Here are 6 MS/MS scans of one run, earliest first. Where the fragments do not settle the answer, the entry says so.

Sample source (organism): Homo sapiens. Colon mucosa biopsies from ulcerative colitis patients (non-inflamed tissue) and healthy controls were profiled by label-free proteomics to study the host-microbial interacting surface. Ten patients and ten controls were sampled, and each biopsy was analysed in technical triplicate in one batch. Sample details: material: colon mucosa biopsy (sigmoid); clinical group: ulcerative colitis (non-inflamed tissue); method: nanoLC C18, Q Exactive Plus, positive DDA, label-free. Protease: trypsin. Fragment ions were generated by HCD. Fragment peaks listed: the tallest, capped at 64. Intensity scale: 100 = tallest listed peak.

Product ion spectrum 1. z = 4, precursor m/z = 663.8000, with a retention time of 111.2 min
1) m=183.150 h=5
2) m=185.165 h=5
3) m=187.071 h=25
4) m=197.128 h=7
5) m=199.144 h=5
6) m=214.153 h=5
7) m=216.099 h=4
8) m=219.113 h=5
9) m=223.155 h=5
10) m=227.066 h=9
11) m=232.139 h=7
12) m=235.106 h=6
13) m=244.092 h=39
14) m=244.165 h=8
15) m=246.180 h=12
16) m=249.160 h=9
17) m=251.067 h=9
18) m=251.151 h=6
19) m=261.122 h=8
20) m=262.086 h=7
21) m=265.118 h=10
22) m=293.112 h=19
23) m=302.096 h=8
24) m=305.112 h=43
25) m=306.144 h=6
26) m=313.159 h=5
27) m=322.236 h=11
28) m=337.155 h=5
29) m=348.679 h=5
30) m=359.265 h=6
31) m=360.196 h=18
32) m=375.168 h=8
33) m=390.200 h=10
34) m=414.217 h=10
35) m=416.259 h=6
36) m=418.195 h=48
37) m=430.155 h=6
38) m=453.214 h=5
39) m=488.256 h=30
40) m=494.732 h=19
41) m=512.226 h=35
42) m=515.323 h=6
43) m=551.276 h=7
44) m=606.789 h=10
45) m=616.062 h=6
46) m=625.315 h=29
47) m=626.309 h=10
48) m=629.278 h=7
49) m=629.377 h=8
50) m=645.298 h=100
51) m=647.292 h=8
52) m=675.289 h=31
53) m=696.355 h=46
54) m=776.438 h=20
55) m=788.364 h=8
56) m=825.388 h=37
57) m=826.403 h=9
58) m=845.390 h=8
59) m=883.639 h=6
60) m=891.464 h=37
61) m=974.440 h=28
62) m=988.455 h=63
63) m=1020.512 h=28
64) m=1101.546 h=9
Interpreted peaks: 232.139 -> y_2 | 360.196 -> y_3 | 488.256 -> y_4 | 625.315 -> y_5 | 313.159 -> y_5++ | 696.355 -> y_6 | 348.679 -> y_6++ | 825.388 -> y_7 | 988.455 -> y_8 | 494.732 -> y_8++ | 1101.546 -> y_9 | 551.276 -> y_9++ | 262.086 -> b_2 | 375.168 -> b_3 | 512.226 -> b_4 | 675.289 -> b_5 | 788.364 -> b_6 | 845.390 -> b_7 | 974.440 -> b_8 | 606.789 -> y_10-NH3++ | 647.292 -> a_5 | 187.071 -> internal GE | 216.099 -> internal DQ-CO | 223.155 -> internal LH-CO | 244.092 -> internal DQ | 251.151 -> internal LH | 265.118 -> internal YE-CO | 293.112 -> internal YE | 302.096 -> internal GED | 430.155 -> internal GEDQ
Candidates:
- TC(cam)LHYLGEFGEDQIYEAHQQGR with an M+1 precursor 0.55
- TC(cam)LHYLGEFGEDQ(deam)IYEAHQQGR 0.35
Deamidation and a 13C precursor both add about 1 Da.

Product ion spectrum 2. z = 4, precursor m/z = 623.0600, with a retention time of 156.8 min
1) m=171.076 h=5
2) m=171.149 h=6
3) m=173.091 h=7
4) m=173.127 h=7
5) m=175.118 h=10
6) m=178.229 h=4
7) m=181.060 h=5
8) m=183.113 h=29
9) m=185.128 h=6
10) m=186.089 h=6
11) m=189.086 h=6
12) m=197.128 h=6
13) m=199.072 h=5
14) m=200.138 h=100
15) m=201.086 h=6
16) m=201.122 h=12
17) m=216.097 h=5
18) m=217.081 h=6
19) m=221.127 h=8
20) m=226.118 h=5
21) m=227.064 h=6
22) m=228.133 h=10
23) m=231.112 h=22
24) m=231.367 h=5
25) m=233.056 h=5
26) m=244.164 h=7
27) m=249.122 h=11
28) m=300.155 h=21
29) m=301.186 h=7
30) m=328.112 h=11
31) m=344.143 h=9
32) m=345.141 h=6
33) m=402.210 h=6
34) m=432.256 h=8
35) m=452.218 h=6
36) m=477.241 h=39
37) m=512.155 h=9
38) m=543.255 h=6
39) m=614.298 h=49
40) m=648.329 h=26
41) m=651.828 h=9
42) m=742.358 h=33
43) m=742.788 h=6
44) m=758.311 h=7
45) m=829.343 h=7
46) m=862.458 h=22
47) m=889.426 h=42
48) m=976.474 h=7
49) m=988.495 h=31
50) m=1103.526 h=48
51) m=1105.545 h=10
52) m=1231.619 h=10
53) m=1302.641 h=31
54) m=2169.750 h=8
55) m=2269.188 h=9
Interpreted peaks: 175.118 -> y_1 | 477.241 -> y_4 | 614.298 -> y_5 | 742.358 -> y_6 | 889.426 -> y_7 | 988.495 -> y_8 | 1103.526 -> y_9 | 1231.619 -> y_10 | 1302.641 -> y_11 | 651.828 -> y_11++ | 228.133 -> b_2 | 543.255 -> y_9-H2O++ | 200.138 -> a_2 | 171.076 -> internal TS-H2O | 185.128 -> internal AI | 189.086 -> internal TS | 199.072 -> internal DT-H2O | 216.097 -> internal SQ | 217.081 -> internal DT | 300.155 -> internal LDA | 344.143 -> internal DLD | 345.141 -> internal QDT
Candidates:
- NIQDTSDLDAIAKDVFQHSQSR with an M+1 precursor 0.90
Residues whose order the peaks leave open: N1-I2, Q3-I11, S19-S21

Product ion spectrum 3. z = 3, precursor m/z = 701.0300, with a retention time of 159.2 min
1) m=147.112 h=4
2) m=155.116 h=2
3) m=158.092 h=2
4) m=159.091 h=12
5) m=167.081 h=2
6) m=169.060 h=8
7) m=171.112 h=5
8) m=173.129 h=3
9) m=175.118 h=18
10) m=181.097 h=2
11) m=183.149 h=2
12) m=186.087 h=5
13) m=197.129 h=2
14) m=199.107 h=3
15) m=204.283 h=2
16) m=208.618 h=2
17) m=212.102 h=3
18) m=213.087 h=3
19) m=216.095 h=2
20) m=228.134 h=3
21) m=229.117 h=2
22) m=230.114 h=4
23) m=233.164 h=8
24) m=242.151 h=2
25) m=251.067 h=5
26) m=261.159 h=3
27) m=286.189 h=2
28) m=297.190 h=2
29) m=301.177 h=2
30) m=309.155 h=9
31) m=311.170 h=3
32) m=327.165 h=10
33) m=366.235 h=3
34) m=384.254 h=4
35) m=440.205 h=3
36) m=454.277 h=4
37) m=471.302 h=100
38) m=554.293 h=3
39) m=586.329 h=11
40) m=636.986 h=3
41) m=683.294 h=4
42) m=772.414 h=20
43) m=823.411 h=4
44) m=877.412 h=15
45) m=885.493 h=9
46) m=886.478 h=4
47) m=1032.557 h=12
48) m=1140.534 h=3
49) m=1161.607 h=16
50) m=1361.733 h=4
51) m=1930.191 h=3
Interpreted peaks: 175.118 -> y_1 | 471.302 -> y_4 | 586.329 -> y_5 | 772.414 -> y_6 | 885.493 -> y_7 | 1032.557 -> y_8 | 1161.607 -> y_9 | 1361.733 -> y_11 | 186.087 -> b_2 | 286.189 -> y_2-NH3 | 454.277 -> y_4-NH3 | 169.060 -> b_2-NH3 | 158.092 -> a_2 | 171.112 -> internal PT-CO | 181.097 -> internal PT-H2O | 199.107 -> internal PT | 212.102 -> internal NP | 213.087 -> internal DP | 228.134 -> internal LN | 229.117 -> internal VE | 230.114 -> internal TQ | 233.164 -> internal FL-CO | 242.151 -> internal QL | 261.159 -> internal FL | 297.190 -> internal PAK | 309.155 -> internal PTQ-H2O | 327.165 -> internal PTQ | 554.293 -> internal PTQLN | 159.091 -> W immonium
Candidates:
- ANPTQLNTVEFLWDPAKR with an M+1 precursor 0.65
- ANPTQLN(deam)TVEFLWDPAKR 0.15
- ANPTQ(deam)LNTVEFLWDPAKR 0.10

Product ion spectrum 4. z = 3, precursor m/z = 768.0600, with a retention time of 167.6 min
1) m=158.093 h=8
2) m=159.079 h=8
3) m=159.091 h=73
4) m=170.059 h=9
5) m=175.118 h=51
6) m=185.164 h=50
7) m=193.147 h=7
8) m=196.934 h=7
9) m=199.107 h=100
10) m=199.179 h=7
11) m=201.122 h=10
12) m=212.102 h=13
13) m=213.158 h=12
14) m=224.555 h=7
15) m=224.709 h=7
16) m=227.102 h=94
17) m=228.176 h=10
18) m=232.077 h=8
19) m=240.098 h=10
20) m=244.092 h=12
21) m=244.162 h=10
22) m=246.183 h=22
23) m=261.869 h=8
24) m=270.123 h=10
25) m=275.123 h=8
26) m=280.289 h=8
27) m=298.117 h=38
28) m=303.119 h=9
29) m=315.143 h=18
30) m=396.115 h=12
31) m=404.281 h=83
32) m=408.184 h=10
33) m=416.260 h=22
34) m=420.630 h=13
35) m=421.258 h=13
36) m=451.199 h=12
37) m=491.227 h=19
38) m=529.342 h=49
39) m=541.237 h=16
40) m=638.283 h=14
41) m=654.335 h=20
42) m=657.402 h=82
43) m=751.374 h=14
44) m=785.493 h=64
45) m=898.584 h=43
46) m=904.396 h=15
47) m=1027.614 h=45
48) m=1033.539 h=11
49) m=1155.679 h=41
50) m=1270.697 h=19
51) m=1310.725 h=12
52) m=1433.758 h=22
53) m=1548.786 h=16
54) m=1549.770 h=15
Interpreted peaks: 175.118 -> y_1 | 416.260 -> y_3 | 529.342 -> y_4 | 657.402 -> y_5 | 785.493 -> y_6 | 898.584 -> y_7 | 1027.614 -> y_8 | 1155.679 -> y_9 | 1270.697 -> y_10 | 1433.758 -> y_11 | 1548.786 -> y_12 | 213.158 -> b_2 | 158.093 -> y_1-NH3 | 185.164 -> a_2 | 199.107 -> internal PE-CO | 227.102 -> internal PE | 244.092 -> internal DQ | 159.091 -> W immonium
Candidates:
- IVPEWQ(deam)DYDQEIKQLQIR 0.80
- IVPEWQDYDQEIKQLQIR with an M+1 precursor 0.15
Deamidation and a 13C precursor both add about 1 Da.

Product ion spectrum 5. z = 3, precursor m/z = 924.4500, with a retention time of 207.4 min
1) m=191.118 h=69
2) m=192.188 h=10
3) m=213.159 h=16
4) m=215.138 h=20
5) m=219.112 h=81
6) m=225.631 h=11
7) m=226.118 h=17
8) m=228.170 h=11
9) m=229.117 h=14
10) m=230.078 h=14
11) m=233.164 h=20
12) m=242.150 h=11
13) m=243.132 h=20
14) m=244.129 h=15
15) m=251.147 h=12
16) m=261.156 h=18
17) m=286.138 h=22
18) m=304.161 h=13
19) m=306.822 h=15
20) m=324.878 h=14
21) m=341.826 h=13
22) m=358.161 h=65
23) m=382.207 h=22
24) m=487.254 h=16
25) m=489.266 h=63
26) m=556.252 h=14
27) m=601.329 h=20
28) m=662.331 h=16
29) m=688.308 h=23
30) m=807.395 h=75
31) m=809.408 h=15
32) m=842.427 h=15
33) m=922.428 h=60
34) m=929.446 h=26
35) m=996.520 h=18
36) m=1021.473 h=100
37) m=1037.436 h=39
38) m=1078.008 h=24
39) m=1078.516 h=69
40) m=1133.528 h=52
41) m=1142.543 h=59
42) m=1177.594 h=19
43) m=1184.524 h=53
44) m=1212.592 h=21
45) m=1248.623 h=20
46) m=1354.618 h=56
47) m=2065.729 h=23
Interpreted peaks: 304.161 -> y_2 | 807.395 -> y_6 | 922.428 -> y_7 | 1037.436 -> y_8 | 1184.524 -> y_9 | 1354.618 -> y_11 | 1021.473 -> y_17++ | 1078.008 -> y_18++ | 1142.543 -> y_19++ | 219.112 -> b_2 | 1133.528 -> y_19-H2O++ | 191.118 -> a_2 | 215.138 -> internal Q(deam)L-CO | 230.078 -> internal DN | 243.132 -> internal Q(deam)L | 286.138 -> internal DGI | 487.254 -> internal Q(deam)LPF | 688.308 -> internal PFRGDD
Candidates:
- AFLRQ(deam)LPFRGDDGIFDDNFIEER 0.80

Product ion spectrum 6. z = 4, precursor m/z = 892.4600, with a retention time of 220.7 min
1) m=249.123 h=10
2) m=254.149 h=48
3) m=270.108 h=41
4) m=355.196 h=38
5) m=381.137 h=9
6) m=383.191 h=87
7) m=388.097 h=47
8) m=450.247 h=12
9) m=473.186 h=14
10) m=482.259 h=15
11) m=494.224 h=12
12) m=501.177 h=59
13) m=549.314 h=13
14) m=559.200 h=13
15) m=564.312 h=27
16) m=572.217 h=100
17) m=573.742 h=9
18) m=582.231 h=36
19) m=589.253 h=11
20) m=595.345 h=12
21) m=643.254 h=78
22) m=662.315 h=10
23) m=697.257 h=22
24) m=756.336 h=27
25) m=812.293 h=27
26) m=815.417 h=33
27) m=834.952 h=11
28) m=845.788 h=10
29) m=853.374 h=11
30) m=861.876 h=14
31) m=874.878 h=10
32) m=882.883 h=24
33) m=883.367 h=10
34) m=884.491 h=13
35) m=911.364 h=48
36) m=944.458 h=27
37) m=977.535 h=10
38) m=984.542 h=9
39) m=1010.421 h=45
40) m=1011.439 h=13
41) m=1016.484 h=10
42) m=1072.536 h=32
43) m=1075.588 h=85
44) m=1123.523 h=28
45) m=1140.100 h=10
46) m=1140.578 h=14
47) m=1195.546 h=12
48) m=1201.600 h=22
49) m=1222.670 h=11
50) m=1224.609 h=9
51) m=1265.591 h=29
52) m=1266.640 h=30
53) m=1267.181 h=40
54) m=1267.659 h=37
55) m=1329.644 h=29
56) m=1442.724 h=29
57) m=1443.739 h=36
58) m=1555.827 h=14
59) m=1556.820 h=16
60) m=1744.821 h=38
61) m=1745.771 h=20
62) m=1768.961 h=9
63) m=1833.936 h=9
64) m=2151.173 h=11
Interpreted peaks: 450.247 -> y_3 | 549.314 -> y_4 | 815.417 -> y_6 | 944.458 -> y_7 | 1072.536 -> y_8 | 1201.600 -> y_9 | 1329.644 -> y_10 | 1442.724 -> y_11 | 1555.827 -> y_12 | 834.952 -> y_13++ | 884.491 -> y_14++ | 1075.588 -> y_18++ | 1140.100 -> y_19++ | 1016.484 -> b_10-H2O | 254.149 -> internal PGV | 270.108 -> internal PGD | 383.191 -> internal PGVE | 482.259 -> internal PGDIV | 595.345 -> internal PGDIVL | 1443.739 -> y_11 isotope | 1556.820 -> y_12 isotope
Candidates:
- ITFTGEADQAPGVEPGDIVLLLQEKEHEVFQR with an M+1 precursor 0.90
Residues whose order the peaks leave open: I1-V13, P15-I18, H27-E28, F30-R32